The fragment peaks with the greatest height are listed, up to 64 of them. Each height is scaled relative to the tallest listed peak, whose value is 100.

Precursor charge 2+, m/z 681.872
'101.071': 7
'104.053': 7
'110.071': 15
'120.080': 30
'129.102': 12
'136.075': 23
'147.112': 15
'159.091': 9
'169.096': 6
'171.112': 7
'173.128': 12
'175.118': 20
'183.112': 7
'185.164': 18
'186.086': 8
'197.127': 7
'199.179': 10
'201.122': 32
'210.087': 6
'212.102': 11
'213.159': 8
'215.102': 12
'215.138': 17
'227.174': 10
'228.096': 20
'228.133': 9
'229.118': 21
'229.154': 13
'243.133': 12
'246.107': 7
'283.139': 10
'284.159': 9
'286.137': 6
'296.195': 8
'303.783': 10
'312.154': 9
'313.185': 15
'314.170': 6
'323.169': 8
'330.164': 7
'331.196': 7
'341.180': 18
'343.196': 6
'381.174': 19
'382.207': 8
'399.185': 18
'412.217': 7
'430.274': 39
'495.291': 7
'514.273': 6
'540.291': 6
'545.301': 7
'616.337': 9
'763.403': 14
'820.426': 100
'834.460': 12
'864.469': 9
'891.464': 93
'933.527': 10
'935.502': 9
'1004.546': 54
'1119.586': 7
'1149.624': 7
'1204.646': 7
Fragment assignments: 175.12 (y1 +R) | 430.27 (y4 +GVV) | 545.30 (y5 +D) | 616.34 (y6 +A) | 763.40 (y7 +F) | 382.21 (y7++) | 820.43 (y8 +G) | 891.46 (y9 +A) | 1004.55 (y10 +L) | 246.11 (b3 +GTS) | 228.10 (b3-H2O) | 341.18 (b4-H2O) | 173.13 (int. SI-CO) | 183.11 (int. SI-H2O) | 199.18 (int. IL-CO) | 201.12 (int. SI) | 227.17 (int. IL) | 120.08 (imm F)
Call: GTSILAGFADGVVR [0.99]
Molecular formula: C60H99N17O19
Theoretical neutral mass: 1361.7303 Da
Share of listed intensity explained: 51%
Bond coverage: 9 of 13
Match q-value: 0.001
From protein: Cilia- and flagella-associated protein 44 (LOC116291641, A0A6P8HPX1)
Residues: 1052-1065
Order not shown by the fragments: G1-S3, G11-V13

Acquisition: Source organism: Actinia fragacea. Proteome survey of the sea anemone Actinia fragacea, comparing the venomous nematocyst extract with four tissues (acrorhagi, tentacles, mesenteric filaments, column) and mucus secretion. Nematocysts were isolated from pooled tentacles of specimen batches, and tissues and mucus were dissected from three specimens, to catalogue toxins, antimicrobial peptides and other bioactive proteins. Recorded for this sample: extract: SDT buffer protein extract, trypsin digest. Digestion was done with trypsin. Note that the data were acquired on Q Exactive HF with HCD fragmentation.